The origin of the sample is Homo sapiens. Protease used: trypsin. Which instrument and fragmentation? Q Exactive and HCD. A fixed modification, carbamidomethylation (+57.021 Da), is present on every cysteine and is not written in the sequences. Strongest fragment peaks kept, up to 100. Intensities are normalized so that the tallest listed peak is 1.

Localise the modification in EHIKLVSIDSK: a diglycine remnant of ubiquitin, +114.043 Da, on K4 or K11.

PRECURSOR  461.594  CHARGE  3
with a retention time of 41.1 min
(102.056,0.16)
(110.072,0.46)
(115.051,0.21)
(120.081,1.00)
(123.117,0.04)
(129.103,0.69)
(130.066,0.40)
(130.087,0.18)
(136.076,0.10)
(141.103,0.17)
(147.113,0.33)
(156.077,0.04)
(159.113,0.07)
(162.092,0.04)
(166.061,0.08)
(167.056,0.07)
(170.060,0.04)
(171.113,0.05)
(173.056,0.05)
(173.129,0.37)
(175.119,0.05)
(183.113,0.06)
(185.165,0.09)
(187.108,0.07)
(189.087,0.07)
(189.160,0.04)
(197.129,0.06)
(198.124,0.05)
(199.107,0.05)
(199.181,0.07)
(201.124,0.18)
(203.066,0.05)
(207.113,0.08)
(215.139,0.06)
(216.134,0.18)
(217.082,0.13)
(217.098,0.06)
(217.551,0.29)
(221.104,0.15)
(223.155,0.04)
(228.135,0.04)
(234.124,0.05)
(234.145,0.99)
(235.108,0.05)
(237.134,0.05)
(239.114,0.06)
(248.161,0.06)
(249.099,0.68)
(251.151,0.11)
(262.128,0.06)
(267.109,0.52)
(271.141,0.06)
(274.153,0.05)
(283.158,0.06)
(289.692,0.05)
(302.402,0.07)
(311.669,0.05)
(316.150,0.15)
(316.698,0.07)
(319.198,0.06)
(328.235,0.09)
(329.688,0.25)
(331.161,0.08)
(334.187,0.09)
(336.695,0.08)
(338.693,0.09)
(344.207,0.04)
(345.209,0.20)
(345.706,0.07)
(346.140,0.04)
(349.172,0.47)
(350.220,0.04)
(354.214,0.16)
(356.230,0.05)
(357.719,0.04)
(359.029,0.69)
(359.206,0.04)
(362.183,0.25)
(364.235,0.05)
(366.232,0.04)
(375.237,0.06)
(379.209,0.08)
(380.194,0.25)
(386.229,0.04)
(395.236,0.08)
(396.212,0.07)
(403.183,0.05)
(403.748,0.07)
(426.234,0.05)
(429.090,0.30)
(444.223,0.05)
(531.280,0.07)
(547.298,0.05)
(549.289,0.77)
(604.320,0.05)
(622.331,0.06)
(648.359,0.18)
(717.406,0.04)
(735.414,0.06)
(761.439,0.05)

K4, not K11, is consistent with y2 at 234.145, y3 at 349.172 and y5 at 549.289. The residue carrying it is K4: EHIK[GG]LVSIDSK.

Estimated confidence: firm
Fragment annotation: a1 = 102.056, imm(H) = 110.072, y1-H2O = 129.103, y1-NH3 = 130.087, y1 = 147.113, y2-H2O = 216.134, y2 = 234.145, a2 = 239.114, b2-H2O = 249.099, b2 = 267.109, b4(2+) = 311.669, int. SID = 316.150, y3-H2O = 331.161, y3 = 349.172, b5-H2O(2+) = 359.206, b3-H2O = 362.183, b3 = 380.194, int. SIDS = 403.183, y5-H2O = 531.280, y5 = 549.289, b4-H2O = 604.320, b4 = 622.331, y6 = 648.359, b5-H2O = 717.406, b5 = 735.414, y7 = 761.439